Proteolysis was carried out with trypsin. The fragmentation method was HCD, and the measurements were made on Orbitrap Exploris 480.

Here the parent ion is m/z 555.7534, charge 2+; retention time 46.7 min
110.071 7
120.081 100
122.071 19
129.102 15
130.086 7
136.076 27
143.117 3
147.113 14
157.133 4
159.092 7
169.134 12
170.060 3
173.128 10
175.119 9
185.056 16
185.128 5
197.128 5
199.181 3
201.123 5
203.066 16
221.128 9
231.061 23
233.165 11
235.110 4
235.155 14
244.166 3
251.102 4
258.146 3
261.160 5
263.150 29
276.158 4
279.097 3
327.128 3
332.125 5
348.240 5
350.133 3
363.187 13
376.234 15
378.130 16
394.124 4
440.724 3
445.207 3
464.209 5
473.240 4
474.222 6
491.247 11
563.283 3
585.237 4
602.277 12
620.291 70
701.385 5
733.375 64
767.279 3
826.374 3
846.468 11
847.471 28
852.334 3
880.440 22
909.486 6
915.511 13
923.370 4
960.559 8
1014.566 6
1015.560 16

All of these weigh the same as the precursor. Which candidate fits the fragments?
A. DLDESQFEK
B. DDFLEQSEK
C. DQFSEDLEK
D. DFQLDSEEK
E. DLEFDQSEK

B.

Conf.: almost certain, 99%
Assignments: 147.113: y1; 276.158: y2; 363.187: y3; 491.247: y4; 620.291: y5; 733.375: y6; 880.440: y7; 440.724: y7^2+; 231.061: b2; 378.130: b3; 129.102: y1-H2O; 130.086: y1-NH3; 258.146: y2-H2O; 473.240: y4-H2O; 474.222: y4-NH3; 602.277: y5-H2O; 203.066: a2; 350.133: a3; 233.165: internal FL-CO; 261.160: internal FL; 120.081: immonium F